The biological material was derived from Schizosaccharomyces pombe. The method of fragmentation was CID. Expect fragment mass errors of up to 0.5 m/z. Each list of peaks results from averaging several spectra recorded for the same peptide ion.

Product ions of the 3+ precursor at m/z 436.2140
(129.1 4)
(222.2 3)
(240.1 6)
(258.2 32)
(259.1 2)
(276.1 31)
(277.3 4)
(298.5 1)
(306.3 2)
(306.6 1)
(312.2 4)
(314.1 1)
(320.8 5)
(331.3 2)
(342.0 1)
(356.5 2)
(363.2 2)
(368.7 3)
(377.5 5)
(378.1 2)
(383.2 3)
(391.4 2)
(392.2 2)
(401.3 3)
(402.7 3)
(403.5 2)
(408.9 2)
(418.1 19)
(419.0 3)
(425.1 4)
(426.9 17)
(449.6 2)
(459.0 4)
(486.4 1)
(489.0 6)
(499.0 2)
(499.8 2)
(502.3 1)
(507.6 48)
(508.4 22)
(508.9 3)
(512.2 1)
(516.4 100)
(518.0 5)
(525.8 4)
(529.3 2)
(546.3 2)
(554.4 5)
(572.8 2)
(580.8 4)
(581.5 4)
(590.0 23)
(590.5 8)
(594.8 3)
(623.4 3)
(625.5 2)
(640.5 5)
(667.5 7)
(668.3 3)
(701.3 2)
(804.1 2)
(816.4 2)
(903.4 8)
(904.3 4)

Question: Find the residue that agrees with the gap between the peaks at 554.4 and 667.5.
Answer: Subtraction gives 113.1, which matches the residue mass of leucine or isoleucine (L/I) (113.1).

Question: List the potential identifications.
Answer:
* KSDTAHLYDEK, 99%

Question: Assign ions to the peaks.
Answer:
ion	m/z
y2-H2O	258.2
y2	276.1
b3	331.3
b7++	377.5
b8++	459.0
y8++	489.0
b9-H2O++	507.6
b9++	516.4
y4	554.4
y10++	590.0
b6	640.5
y5	667.5